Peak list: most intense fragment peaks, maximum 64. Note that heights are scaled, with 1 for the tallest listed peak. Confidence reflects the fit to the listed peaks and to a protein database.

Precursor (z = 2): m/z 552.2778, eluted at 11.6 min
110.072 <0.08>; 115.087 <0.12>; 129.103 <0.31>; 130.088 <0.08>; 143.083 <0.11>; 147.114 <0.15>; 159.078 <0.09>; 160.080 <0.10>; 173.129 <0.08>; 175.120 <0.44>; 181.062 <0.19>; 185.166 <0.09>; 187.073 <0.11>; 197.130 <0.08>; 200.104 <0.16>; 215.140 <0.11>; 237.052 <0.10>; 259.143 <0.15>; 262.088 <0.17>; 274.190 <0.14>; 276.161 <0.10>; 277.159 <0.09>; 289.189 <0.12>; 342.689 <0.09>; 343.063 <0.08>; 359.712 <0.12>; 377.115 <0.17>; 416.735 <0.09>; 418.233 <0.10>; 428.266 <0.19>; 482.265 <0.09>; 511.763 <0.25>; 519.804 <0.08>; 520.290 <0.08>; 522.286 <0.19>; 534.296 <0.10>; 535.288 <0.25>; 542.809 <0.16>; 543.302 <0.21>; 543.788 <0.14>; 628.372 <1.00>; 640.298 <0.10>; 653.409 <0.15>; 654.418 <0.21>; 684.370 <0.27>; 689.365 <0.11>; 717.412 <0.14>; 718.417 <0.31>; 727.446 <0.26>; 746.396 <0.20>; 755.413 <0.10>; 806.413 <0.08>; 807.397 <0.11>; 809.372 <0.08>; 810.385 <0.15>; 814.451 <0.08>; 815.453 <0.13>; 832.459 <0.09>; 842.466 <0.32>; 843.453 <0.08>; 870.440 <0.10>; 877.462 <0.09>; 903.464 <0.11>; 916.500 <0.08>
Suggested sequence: NM[Oxidation]DVPIEAAK
How sure: 0.99
Alternatives: -
Mods: oxidation on M2 | Molecular formula: C46H78N12O17S | Calculated monoisotopic mass: 1102.5329 Da | Error: +7.4 ppm | Explained intensity: 28% | Bond coverage: 6 of 9 | Protein's organism: Acididesulfobacillus acetoxydans | Observed mass: 1102.541 Da
Matched peaks: 147.114 -> y1 | 289.189 -> y3 | 418.233 -> y4 | 628.372 -> y6 | 727.446 -> y7 | 842.466 -> y8 | 262.088 -> b2 | 377.115 -> b3 | 129.103 -> y1-H2O | 130.088 -> y1-NH3 | 482.265 -> PIEAA internal

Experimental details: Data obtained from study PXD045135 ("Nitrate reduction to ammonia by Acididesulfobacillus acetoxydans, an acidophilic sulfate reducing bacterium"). Material from Acididesulfobacillus acetoxydans was analysed. Acididesulfobacillus acetoxydans, an acidophilic sulfate reducer, was grown with nitrate or sulfate as electron acceptor to find enzymes of dissimilatory nitrate reduction to ammonium. Comparative proteomics of four biological replicates per condition was performed. The sample: strain: DSM 29876; material: cells; medium: anoxic basal medium with glycerol and yeast extract; time: mid-exponential phase; treatment: sulfate as electron acceptor (20 mM sulfate). Protein cleavage by trypsin. Instrument: Orbitrap Exploris 480, HCD.